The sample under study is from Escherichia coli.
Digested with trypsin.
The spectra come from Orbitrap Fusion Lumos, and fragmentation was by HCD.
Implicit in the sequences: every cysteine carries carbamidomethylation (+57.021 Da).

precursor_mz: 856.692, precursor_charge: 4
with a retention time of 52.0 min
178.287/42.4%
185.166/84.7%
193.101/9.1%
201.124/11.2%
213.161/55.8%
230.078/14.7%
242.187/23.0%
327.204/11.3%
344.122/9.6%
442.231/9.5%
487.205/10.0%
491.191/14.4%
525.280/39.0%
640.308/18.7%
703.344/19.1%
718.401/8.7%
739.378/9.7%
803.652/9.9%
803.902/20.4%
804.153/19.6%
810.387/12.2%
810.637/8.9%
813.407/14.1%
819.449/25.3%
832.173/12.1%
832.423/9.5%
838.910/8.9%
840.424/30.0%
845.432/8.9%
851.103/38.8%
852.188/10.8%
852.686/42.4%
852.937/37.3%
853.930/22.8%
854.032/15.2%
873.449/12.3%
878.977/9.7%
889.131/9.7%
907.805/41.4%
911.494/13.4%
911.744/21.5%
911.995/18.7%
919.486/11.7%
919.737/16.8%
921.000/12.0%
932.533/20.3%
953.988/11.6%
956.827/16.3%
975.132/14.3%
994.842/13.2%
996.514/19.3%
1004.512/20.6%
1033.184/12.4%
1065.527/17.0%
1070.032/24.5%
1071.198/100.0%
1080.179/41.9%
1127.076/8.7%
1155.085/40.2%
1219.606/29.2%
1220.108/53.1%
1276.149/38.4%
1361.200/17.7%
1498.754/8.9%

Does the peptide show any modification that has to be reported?
Yes, list formylation on K24.

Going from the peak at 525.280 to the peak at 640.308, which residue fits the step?
They sit 115.028 apart, and that matches aspartate (D) (residue mass 115.027).

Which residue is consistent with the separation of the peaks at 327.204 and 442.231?
The match is aspartate (D): gap 115.027, residue mass 115.027.

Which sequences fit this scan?
VINDNFGIIEGLMTTVHATTATQK(fo)TVDGPSHK, probability 0.85

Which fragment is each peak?
185.166: a2+ | 201.124: internal TV | 213.161: b2+ | 230.078: internal ND | 327.204: b3+ | 344.122: internal NDN | 442.231: b4+ | 491.191: internal NDNF | 525.280: y5+ | 640.308: y6+ | 703.344: b6+ | 739.378: y7+ | 803.652: y30++++ | 803.902: y30++++ isotope | 804.153: y30++++ 2nd isotope | 813.407: y23+++ | 840.424: y8+ | 851.103: y24+++ | 852.188: parent-H2O++++ | 853.930: y16++ | 873.449: b8+ | 907.805: y26+++ | 953.988: y18++ | 956.827: y27+++ | 994.842: y28+++ | 996.514: y9+ | 1004.512: y19++ | 1033.184: y29+++ | 1070.032: y20++ | 1071.198: y30+++ | 1155.085: y22++ | 1219.606: y23++ | 1220.108: y23++ isotope | 1276.149: y24++ | 1361.200: y26++ | 1498.754: y14+